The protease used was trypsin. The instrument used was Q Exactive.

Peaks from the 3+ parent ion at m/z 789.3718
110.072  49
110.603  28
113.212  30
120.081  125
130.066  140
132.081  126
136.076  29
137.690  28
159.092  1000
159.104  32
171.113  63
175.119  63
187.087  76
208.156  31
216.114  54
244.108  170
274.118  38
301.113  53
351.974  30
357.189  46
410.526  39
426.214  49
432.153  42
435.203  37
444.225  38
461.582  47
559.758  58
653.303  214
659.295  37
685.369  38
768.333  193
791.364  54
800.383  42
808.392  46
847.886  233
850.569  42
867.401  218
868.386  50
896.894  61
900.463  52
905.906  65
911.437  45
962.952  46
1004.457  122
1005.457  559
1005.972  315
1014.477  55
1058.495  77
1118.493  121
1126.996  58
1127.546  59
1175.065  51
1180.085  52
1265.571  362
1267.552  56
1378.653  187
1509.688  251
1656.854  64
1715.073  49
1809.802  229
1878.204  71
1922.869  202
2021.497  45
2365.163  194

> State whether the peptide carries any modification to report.
None.

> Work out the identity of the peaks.
y1 +R	175.119
y3 +ME	435.203
y5 +AF	653.303
y6 +D	768.333
y7 +V	867.401
y8 +H	1004.457
y9 +N	1118.493
y9²⁺	559.758
y10 +F	1265.571
y11 +I	1378.653
y12 +M	1509.688
y14²⁺ +NA	847.886
y15 +D	1809.802
y16 +L	1922.869
y17²⁺ +S	1005.457
y19²⁺ +GW	1126.996
b2 +IG	171.113
b3 +W	357.189
b4 +S	444.225
y15-NH3²⁺	896.894
b4-H2O	426.214
b14-NH3²⁺	791.364
int GW-CO	216.114
int GW	244.108
int WS	274.118
int DNA	301.113
int DNAM	432.153
imm(H)	110.072
imm(F)	120.081
imm(W)	159.092

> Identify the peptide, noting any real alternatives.
IGWSLDNAMIFNHVDAFMER (high, 99%)

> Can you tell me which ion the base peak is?
At m/z 159.092 the ion is imm(W), which denotes the immonium ion of tryptophan.

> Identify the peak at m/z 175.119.
The m/z 175.119 peak is y1, meaning the last residue (R), charge 1+.

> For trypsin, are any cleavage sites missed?
No missed cleavages.

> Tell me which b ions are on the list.
b2, b3 and b4.